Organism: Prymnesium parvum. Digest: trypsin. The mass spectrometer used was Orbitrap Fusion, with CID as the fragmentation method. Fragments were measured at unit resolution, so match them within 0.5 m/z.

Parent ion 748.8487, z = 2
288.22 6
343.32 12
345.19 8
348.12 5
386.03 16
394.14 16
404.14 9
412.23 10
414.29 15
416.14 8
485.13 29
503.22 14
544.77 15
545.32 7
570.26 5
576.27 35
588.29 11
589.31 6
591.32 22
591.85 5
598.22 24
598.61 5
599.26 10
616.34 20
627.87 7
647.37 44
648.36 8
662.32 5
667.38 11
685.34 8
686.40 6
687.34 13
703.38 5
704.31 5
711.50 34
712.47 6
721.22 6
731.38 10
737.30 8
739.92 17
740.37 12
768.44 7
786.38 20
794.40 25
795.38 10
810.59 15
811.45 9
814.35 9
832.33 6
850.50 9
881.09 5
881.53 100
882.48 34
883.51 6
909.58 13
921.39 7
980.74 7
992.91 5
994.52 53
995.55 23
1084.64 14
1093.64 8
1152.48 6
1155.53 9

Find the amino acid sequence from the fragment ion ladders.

A precursor at m/z 748.8487 with charge 2+ means a neutral mass of 1495.683 Da.

y ions read from the C-terminal end; the starting point is water plus a proton (19.018):
y2 288.22: +269.20 = a gap, perhaps L/I + R
y3 345.19: +56.97 = G
y4 416.14: +70.95 = A
y5 576.27: +160.13 = C(+57.02)
y6 647.37: +71.10 = A
y7 794.40: +147.03 = F
y8 881.53: +87.13 = S
y9 994.52: +112.99 = L/I
y10 1093.64: +99.12 = V
Mass difference, last y ion to MH+: 403.05 = a stretch that the mass alone does not identify

b series, read from the N-terminus, starting from a proton (1.007):
b ion 404.14: +403.13 = a stretch that the mass alone does not identify
b ion 503.22: +99.08 = V
b ion 616.34: +113.12 = L/I
b ion 703.38: +87.04 = S
b ion 850.50: +147.12 = F
b ion 921.39: +70.89 = A
b ion 1152.48: +231.09 = a gap, perhaps A + C(+57.02)
Remaining mass between the last b ion and MH+ - H2O: 326.20 = a gap consistent with Y + Y

That gives (403.13 Da)VLSFAC[Carbamidomethyl]AG(269.20 Da); these steps do not settle the rest. Each L may be isoleucine.

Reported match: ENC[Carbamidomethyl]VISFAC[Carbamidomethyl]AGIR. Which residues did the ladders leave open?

403.13 = ENC[Carbamidomethyl] (calculated 403.116)
269.20 = IR (calculated 269.185)
Calculated mass 1495.691 Da; observed 1495.683 Da.

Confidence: 99%
Peak annotations: 288.22 y2, 345.19 y3, 404.14 b3, 416.14 y4, 485.13 b4-H2O, 503.22 b4, 576.27 y5, 588.29 a5, 598.22 b5-H2O, 616.34 b5, 647.37 y6, 648.36 y6+i, 685.34 b6-H2O, 703.38 b6, 739.92 parent-H2O²⁺, 794.40 y7, 795.38 y7+i, 832.33 b7-H2O, 850.50 b7, 881.53 y8, 882.48 y8+i, 921.39 b8, 994.52 y9, 995.55 y9+i, 1093.64 y10, 1152.48 b10